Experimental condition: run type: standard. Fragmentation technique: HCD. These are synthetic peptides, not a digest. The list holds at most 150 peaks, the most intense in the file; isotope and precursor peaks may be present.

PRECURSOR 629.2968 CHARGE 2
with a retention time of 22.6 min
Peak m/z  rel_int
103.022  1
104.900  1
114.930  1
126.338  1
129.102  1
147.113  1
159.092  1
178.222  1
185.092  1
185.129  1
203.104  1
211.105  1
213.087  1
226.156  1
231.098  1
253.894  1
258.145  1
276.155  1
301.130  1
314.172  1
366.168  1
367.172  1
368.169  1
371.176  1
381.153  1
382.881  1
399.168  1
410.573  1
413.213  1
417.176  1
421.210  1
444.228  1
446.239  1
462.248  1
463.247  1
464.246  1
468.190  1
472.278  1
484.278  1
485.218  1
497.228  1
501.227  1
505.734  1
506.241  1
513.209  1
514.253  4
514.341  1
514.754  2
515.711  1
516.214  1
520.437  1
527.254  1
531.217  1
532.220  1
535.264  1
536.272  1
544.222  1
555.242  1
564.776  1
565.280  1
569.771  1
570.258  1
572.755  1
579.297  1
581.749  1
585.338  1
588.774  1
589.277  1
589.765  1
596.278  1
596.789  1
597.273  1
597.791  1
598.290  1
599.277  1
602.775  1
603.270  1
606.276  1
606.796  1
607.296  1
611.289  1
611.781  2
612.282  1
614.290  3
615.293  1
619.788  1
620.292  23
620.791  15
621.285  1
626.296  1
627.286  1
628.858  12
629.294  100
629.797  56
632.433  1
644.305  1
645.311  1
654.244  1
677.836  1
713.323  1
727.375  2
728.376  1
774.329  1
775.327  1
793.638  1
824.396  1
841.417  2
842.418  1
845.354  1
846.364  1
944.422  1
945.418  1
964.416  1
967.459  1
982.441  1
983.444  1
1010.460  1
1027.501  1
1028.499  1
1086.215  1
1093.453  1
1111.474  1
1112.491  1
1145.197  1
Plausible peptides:
* ETWNLSNHEK [99%]
Modifications: none
Calculated mass: 1256.5786 Da
Error: +0.4 ppm
Explained intensity: 88%
Cleavages seen: 9 of 9
Fragment annotation:
| m/z | ion |
|---|---|
| 629.294 | precursor(2+) |
| 629.797 | precursor(2+) iso1 |
| 620.292 | precursor-18(2+) |
| 620.791 | precursor-18(2+) iso1 |
| 514.253 | y8(2+) |
| 614.290 | y5 |
| 841.417 | y7 |
| 727.375 | y6 |
| 514.754 | y8(2+) iso1 |
| 1027.501 | y8 |
| 159.092 | W immonium |
| 564.776 | y9(2+) |
| 644.305 | b5 |
| 231.098 | b2 |
| 399.168 | b3-18 |
| 626.296 | b5-18 |
| 527.254 | y4 |
| 615.293 | y5 iso1 |
| 513.209 | b4-18 |
| 505.734 | y8-17(2+) |
| 565.280 | y9(2+) iso1 |
| 1028.499 | y8 iso1 |
| 276.155 | y2 |
| 842.418 | y7 iso1 |
| 1111.474 | b9 |
| 147.113 | y1 |
| 531.217 | b4 |
| 413.213 | y3 |
| 982.441 | b8 |
| 213.087 | b2-18 |
| 301.130 | int WN |
| 728.376 | y6 iso1 |
| 203.104 | a2 |
| 713.323 | b6-18 |
| 417.176 | b3 |
| 983.444 | b8 iso1 |
| 824.396 | y7-17 |
| 421.210 | y7(2+) |
| 596.278 | y5-18 |
| 645.311 | b5 iso1 |
| 258.145 | y2-18 |
| 129.102 | y1-18 |
| 381.153 | int NHE |
| 532.220 | b4 iso1 |